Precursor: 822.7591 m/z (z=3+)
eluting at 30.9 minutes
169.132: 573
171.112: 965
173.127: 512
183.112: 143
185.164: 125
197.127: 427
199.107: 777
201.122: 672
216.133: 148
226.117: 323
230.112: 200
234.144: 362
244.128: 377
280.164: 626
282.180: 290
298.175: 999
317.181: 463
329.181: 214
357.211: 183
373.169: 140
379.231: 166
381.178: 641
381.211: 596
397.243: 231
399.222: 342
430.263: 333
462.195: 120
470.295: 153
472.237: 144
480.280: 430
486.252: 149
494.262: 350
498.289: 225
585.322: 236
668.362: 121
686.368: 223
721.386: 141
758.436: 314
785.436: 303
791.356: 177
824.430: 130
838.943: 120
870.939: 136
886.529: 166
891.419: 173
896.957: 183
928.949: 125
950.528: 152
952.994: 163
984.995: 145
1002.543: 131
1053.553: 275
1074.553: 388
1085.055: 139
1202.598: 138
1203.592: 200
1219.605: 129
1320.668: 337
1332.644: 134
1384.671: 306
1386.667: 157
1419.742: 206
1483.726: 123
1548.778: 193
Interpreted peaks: y2 234.144, y3 381.178, y4 494.262, y6 721.386, y8 950.528, y11 1384.671, y12 1483.726, y14^2 870.939, y16^2 984.995, y18^2 1085.055, b2 199.107, b3 298.175, b4 399.222, b5 498.289, y2-H2O 216.133, y3-CH4SO 317.181, y4-CH4SO 430.263, y7-CH4SO 758.436, y8-CH4SO 886.529, y11-CH4SO 1320.668, y12-CH4SO 1419.742, y13-CH4SO 1548.778, y14-CH4SO^2 838.943, y16-CH4SO^2 952.994, b3-H2O 280.164, b4-H2O 381.211, b5-H2O 480.280, a2 171.112, a5 470.295, internal-PV-CO 169.132, internal-VT-CO 173.127, internal-VT-H2O 183.112, internal-PV 197.127, internal-VT 201.122, internal-TQ 230.112, internal-DK 244.128, internal-TQV 329.181, internal-IDK 357.211, internal-DKE 373.169, internal-PVTV 397.243, internal-W[Dioxidation]DK 462.195, internal-DKEV 472.237, internal-IDKE 486.252
Putative peptide: TPVTVIDKEVTW[Dioxidation]DKTQVIM[Oxidation]SK
Conf.: probable, 85%
Other contenders: none
Modifications: dioxidation on W12 and oxidation on M19; Precursor error: -6.8 ppm; Intensity explained: 77%; Bond coverage: 12 of 20; Source protein: PAS/PAC sensor protein (Fjoh_2525, A5FGW8); Position in protein: 9-29; Protein's organism: Flavobacterium johnsoniae; Neutral mass: 2465.255 Da; Order not fixed by the main ion series: T1-P2, I6-D7, K8-E9, T11-D13, K14-T15, Q16-V17, S20-K21

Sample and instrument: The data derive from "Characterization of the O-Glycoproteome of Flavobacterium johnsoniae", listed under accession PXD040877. The sample comes from Flavobacterium johnsoniae UW101. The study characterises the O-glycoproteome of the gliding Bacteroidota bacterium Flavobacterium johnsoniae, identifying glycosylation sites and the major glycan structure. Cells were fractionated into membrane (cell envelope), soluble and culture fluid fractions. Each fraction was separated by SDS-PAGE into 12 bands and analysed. Proteins were subjected to digestion with trypsin. For these measurements the instrument was Orbitrap Fusion Lumos.